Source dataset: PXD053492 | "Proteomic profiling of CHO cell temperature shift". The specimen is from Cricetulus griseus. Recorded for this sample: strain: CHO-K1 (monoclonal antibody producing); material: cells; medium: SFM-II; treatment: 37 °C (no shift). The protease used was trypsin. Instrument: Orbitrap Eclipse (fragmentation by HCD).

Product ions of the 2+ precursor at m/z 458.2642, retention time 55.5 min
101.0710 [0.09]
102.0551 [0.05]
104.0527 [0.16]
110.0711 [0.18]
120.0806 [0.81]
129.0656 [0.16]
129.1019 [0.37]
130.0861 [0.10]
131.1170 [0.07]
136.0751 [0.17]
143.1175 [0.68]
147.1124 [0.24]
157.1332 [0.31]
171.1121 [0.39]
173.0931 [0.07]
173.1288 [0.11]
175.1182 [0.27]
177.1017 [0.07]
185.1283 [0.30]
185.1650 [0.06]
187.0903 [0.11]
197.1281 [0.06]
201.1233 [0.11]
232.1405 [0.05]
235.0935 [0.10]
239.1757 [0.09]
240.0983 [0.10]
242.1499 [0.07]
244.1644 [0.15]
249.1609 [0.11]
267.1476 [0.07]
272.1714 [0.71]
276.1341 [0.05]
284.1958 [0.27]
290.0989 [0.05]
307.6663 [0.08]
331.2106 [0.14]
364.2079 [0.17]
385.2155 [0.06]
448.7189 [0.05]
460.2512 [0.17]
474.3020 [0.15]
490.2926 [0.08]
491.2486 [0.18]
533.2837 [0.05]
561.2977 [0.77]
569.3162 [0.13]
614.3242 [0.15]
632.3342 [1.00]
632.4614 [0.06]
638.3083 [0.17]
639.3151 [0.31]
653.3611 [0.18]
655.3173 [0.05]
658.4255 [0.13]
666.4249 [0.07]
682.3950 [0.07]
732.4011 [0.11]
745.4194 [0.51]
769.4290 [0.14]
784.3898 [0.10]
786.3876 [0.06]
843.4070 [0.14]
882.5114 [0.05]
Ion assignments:
y1 +R: 175.1182
y2 +G: 232.1405
y3 +V: 331.2106
y4 +E: 460.2512
y5 +T: 561.2977
y6 +A: 632.3342
y7 +L: 745.4194
b2 +GL: 171.1121
b3 +L: 284.1958
y6-H2O: 614.3242
y6-H2O^2: 307.6663
y7-H2O^2: 364.2079
a2: 143.1175
immonium E: 102.0551
Candidate peptides:
  GLLATEVGR: 0.99
Calculated monoisotopic mass: 914.5185 Da
Precursor mass error: -5.1 ppm
Matched intensity: 39%
Bonds covered: 7 of 8
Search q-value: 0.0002
Neutral mass: 914.514 Da
Order not shown by the fragments: G1-L2